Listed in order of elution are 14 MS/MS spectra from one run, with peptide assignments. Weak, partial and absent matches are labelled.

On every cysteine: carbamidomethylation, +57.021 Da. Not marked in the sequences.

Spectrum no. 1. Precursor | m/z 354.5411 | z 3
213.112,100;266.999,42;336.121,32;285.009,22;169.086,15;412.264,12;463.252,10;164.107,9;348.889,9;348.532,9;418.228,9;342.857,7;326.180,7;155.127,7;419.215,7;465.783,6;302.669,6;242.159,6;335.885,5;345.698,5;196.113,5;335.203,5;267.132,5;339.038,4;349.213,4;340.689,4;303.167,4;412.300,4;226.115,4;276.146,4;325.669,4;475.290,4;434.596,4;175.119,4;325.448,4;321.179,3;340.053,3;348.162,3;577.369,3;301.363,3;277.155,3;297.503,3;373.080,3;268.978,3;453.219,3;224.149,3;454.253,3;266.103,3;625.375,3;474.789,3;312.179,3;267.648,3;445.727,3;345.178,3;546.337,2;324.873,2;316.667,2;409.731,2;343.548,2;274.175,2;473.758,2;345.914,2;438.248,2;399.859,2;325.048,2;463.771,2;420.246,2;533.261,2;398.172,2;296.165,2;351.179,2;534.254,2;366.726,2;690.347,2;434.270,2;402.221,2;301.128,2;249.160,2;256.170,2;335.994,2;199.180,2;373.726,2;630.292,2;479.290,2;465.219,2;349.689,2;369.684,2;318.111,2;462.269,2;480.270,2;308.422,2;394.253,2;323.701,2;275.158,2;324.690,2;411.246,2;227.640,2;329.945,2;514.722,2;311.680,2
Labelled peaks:
412.264: y4
463.252: y8++
155.127: y1
242.159: y2
276.146: b4++
224.149: y2-H2O
625.375: y6
534.254: b4-NH3
690.347: b6-NH3
402.221: b7-NH3++
256.170: y5++
394.253: y4-H2O
Assignment: K(+8.01)YHNVGLSK(+8.01), 70%

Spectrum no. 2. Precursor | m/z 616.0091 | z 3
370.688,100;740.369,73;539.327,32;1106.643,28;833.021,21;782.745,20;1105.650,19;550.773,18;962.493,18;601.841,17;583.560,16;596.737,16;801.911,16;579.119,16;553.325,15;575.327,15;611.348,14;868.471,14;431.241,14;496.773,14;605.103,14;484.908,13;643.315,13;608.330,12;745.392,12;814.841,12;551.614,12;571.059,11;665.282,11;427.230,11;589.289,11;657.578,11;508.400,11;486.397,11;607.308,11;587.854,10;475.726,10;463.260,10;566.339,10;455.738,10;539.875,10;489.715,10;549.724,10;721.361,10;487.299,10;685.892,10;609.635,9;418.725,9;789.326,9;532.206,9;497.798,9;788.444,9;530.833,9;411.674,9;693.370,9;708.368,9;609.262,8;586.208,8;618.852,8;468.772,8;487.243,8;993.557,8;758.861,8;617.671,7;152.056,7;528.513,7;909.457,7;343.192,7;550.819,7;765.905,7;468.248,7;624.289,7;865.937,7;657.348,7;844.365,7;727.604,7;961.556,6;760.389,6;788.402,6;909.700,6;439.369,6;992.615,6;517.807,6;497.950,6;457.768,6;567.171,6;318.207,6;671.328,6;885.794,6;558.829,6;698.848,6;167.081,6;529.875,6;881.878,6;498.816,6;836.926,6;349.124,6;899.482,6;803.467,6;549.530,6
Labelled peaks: none
Assignment: unidentified

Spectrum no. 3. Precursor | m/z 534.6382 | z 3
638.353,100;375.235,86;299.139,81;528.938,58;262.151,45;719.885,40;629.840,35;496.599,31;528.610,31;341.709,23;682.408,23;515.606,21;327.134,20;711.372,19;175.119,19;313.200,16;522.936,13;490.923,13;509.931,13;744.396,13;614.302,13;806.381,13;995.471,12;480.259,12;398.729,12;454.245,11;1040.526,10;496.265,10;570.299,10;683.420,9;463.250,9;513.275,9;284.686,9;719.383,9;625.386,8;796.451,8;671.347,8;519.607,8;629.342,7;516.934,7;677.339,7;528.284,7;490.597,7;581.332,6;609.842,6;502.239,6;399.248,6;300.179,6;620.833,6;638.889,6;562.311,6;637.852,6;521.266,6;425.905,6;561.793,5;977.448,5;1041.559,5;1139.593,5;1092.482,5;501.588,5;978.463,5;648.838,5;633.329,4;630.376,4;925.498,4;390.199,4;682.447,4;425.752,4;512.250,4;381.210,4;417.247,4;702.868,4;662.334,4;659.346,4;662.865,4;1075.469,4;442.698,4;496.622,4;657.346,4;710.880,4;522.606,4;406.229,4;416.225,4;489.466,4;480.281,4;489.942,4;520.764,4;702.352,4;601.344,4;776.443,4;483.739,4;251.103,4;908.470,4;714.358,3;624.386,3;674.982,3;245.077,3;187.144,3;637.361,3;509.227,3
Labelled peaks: none
Assignment: unassigned

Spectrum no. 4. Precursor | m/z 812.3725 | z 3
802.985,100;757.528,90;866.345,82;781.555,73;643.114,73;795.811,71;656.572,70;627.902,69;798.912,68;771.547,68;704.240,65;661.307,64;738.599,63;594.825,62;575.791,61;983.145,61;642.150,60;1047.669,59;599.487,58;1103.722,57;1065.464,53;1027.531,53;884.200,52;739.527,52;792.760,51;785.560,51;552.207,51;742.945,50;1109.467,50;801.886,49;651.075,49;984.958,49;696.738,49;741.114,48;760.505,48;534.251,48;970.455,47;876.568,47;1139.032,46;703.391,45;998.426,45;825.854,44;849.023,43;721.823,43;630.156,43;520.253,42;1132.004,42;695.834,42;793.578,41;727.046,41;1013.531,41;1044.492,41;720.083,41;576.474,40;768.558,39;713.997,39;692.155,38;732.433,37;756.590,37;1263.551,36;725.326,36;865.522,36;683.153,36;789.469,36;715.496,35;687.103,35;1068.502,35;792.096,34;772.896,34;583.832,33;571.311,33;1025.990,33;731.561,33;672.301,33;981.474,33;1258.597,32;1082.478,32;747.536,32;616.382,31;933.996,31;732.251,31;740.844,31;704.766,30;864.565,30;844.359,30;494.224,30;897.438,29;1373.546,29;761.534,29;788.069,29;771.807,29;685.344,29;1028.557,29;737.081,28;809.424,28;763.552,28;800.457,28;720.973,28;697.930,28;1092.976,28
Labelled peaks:
970.455: b9
695.834: y14-H2O++
725.326: b14++
Assignment: DAPSLEEVEGHVADGSATEMGTTK(+4.03), 35%; alternatively EDDSMDLIDSDELLDPEDLKK, 20%

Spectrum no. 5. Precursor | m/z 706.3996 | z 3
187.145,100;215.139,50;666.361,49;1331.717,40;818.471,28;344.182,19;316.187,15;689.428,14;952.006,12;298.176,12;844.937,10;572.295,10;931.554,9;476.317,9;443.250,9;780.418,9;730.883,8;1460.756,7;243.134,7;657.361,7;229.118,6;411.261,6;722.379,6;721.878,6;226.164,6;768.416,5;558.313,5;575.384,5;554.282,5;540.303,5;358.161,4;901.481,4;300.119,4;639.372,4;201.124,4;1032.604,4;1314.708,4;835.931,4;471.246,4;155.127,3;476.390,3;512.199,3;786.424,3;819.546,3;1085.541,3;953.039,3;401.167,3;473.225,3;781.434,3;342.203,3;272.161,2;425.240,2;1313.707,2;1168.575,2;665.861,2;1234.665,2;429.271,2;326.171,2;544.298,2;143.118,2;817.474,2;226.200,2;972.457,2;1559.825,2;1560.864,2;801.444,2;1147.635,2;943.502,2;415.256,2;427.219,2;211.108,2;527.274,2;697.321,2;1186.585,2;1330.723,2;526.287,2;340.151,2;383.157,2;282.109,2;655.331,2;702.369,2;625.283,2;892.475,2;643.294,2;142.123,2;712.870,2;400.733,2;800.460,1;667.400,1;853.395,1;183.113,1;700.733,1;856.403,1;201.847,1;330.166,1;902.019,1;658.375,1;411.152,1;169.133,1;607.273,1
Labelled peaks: none
Assignment: no confident match

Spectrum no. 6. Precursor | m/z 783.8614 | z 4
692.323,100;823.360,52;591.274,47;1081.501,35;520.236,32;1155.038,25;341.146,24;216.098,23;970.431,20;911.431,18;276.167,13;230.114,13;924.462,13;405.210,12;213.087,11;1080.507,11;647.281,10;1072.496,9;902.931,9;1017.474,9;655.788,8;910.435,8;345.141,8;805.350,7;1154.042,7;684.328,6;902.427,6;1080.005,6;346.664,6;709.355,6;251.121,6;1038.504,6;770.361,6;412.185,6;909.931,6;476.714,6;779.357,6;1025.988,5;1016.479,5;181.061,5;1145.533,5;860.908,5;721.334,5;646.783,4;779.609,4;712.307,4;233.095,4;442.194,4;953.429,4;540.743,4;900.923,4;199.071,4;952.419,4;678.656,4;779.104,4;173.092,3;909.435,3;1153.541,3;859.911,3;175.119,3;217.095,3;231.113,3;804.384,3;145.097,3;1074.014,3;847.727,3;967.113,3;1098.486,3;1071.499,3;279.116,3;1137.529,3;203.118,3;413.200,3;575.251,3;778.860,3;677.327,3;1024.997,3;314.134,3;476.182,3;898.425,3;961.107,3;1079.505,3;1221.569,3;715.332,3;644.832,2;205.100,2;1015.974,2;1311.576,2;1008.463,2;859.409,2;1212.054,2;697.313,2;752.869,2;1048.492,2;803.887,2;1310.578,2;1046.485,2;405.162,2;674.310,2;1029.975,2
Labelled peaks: none
Assignment: unassigned

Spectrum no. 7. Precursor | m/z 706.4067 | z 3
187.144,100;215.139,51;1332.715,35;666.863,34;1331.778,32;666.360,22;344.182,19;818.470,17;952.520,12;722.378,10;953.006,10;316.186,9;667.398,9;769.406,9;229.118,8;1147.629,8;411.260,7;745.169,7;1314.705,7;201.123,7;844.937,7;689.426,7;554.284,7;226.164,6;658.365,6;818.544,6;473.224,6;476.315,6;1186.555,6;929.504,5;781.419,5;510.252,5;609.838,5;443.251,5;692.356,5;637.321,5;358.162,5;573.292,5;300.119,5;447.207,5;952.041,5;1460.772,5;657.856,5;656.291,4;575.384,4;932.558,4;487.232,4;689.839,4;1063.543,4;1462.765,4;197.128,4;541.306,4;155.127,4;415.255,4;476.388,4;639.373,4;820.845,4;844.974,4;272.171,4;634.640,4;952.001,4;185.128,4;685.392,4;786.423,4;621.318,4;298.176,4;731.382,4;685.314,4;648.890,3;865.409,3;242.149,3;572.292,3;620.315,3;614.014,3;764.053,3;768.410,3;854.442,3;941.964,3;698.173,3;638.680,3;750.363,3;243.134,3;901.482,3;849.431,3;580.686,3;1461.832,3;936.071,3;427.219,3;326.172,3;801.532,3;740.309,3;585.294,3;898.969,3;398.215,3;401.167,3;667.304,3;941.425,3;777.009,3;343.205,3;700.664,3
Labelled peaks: none
Assignment: no reliable match

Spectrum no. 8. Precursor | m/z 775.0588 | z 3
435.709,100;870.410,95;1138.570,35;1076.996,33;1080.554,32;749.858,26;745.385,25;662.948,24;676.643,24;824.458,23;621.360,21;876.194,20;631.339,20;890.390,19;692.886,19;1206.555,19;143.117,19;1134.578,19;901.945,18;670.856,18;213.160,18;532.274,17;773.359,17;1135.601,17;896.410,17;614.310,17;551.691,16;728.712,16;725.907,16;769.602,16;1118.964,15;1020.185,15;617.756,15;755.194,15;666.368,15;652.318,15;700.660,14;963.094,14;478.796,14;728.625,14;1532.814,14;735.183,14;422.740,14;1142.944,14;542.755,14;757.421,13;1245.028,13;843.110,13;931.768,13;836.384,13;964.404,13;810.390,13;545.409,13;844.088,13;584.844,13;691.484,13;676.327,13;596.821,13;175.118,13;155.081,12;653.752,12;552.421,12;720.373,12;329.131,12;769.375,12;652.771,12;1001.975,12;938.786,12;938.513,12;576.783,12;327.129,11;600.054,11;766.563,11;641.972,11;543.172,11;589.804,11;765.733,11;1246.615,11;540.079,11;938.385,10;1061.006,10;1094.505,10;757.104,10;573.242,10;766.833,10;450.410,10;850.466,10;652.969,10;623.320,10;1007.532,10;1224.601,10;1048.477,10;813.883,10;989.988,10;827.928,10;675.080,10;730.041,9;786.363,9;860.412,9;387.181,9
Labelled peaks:
435.709: y7++
870.410: y7
1080.554: y9
745.385: b6
631.339: b5
773.359: y6
614.310: b5-NH3
175.118: y1
327.129: internal-PND
1224.601: b11-NH3
387.181: y6++
Assignment: SK(+114.04)TSLNPNDLGPLPPGWEER picked at isotope +2, 90%
Explained intensity: 22%
Bonds covered: 6 of 19

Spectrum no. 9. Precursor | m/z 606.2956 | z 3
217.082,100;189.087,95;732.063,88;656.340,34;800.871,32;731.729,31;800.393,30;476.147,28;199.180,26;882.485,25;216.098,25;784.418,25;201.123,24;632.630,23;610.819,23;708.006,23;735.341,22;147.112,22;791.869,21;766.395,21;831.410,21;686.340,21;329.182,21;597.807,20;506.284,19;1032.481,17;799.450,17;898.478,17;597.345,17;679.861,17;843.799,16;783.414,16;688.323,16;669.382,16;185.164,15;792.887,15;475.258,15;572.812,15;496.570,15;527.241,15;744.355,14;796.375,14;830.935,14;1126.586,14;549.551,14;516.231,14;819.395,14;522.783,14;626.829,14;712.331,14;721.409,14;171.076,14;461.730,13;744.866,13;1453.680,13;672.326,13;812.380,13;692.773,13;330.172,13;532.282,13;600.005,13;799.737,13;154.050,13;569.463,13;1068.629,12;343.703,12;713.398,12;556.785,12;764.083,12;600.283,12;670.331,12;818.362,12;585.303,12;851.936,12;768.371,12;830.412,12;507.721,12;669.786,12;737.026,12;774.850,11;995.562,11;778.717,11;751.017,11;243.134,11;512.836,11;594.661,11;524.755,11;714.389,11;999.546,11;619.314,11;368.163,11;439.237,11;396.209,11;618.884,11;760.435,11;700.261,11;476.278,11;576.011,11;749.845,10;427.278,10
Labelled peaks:
217.082: b2
189.087: a2
656.340: y5
800.393: y12++
476.147: internal-DMND
735.341: y11-NH3++
147.112: y1
686.340: y10++
506.284: y7++
898.478: y6
1126.586: y8
600.283: precursor-NH3+++
585.303: y4
Assignment: SEIDMNDIK(+114.04)AFYQK picked at isotope +1, 98%
Explained intensity: 24%
Bonds covered: 8 of 13

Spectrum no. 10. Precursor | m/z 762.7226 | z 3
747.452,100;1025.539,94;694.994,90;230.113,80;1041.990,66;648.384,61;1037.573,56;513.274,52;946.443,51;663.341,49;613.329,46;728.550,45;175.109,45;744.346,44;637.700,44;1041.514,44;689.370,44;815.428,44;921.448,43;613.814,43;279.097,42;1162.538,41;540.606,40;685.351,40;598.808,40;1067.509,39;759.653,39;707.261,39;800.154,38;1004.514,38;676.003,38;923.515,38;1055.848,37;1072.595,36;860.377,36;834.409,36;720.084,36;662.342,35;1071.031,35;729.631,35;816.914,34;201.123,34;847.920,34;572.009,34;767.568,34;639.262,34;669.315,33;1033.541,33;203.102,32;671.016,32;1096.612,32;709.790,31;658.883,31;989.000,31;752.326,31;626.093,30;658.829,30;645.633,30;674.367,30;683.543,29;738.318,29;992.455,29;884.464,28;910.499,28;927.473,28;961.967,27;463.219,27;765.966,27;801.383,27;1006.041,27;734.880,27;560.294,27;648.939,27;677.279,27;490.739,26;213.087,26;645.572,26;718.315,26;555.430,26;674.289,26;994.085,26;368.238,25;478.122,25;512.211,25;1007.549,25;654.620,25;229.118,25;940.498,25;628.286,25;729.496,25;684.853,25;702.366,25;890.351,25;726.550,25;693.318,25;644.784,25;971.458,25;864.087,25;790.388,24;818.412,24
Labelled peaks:
747.452: b8
1025.539: b10
648.384: b7
513.274: b10++
613.329: b12++
689.370: y6
1162.538: y10
834.409: b16-NH3++
1071.031: y19-NH3++
910.499: b9
801.383: y7-NH3
734.880: b14++
368.238: y3
790.388: b15-H2O++
818.412: y7
Assignment: GAHGIIVVYDVTDQESYANVK(+8.01), 80%

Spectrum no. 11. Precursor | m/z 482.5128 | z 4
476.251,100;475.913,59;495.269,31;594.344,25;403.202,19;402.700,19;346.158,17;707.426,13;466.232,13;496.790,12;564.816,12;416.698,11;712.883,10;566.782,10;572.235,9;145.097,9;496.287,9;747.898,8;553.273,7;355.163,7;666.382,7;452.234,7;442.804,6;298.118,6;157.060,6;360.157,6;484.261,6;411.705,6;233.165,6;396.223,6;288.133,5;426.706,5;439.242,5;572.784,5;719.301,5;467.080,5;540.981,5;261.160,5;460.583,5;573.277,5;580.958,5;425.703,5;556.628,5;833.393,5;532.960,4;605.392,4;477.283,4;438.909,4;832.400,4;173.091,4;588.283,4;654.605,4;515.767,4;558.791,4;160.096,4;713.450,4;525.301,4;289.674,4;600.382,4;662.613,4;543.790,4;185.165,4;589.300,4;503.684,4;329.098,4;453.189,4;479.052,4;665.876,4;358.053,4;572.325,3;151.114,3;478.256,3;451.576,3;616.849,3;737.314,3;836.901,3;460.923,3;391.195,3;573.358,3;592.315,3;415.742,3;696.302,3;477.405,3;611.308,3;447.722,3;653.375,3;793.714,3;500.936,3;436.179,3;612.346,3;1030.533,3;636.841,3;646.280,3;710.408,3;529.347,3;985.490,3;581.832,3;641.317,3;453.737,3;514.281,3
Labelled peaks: none
Assignment: not identified

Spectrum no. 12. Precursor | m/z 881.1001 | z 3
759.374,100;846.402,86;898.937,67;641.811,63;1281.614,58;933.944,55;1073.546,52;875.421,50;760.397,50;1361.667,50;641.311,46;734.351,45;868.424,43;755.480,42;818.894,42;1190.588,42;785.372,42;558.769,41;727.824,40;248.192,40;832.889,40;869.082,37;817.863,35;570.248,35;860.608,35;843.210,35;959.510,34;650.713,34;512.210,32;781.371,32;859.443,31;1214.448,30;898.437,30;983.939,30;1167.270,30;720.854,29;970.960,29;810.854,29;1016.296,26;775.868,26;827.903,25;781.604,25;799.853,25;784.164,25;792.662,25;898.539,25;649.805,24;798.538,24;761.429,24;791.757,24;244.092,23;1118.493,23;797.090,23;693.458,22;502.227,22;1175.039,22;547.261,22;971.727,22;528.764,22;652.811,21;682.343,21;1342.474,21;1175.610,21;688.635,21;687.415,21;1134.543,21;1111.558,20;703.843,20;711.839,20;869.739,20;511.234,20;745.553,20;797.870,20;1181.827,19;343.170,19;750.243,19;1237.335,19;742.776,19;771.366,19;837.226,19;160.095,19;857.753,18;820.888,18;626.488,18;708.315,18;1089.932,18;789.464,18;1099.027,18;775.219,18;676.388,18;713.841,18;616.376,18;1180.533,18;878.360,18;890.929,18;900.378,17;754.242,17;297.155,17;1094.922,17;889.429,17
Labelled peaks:
641.811: b12++ 13C
1281.614: b12
1073.546: y11
875.421: precursor-NH3+++
641.311: b12++
734.351: b13++
1190.588: y23++
558.769: b11-H2O++
248.192: y2
832.889: b15-H2O++
570.248: b6
959.510: y10
512.210: internal-PNGGGE
898.437: b16++
775.868: b14-H2O++
244.092: internal-GGE
502.227: b10-H2O++
528.764: y11-NH3++
1134.543: b11
511.234: b10++
889.429: b16-H2O++
Assignment: FNGGGHINHSIFWTNLSPNGGGEPK(+4.03), 90%
Explained intensity: 26%
Bonds covered: 10 of 24

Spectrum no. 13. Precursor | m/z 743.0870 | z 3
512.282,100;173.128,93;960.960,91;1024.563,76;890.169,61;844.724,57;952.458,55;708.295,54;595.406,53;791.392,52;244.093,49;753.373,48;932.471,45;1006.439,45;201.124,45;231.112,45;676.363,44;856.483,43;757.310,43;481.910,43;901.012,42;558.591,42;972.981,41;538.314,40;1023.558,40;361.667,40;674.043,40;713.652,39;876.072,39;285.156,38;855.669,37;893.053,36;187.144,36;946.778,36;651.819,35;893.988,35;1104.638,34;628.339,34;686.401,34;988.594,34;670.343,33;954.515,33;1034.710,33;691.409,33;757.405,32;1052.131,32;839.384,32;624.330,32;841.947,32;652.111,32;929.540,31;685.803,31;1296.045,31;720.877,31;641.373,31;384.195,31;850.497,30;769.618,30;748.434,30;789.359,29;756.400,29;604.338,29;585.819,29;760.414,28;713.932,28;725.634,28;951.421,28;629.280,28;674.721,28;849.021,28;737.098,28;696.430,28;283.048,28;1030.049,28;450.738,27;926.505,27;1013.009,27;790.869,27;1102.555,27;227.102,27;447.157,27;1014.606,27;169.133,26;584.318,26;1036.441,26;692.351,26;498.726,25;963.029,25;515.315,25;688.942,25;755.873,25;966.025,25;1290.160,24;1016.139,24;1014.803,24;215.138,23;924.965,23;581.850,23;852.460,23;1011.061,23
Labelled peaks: none
Assignment: no peptide assigned

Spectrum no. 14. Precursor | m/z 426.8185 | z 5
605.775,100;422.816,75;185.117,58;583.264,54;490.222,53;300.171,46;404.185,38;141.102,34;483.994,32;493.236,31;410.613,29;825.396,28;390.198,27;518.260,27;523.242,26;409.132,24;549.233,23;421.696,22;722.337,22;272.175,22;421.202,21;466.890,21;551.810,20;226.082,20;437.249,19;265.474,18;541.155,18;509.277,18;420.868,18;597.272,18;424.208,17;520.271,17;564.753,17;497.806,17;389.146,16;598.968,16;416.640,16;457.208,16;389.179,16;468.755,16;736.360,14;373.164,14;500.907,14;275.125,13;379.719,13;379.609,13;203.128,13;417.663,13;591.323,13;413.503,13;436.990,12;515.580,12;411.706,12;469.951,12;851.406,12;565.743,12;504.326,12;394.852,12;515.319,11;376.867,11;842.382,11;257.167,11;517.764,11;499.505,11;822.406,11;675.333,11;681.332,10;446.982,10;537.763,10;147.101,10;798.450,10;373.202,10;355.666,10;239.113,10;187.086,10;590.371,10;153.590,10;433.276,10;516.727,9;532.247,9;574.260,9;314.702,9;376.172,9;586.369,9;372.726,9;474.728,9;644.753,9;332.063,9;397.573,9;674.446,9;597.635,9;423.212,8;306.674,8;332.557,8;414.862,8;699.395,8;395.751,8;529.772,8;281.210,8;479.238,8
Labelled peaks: none
Assignment: unidentified

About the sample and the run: The sample analysed here came from Homo sapiens. Sample conditions: treatment: vehicle (DMSO). The proteins were cleaved with trypsin. The fragmentation method was HCD, and the measurements were made on Orbitrap Fusion Lumos.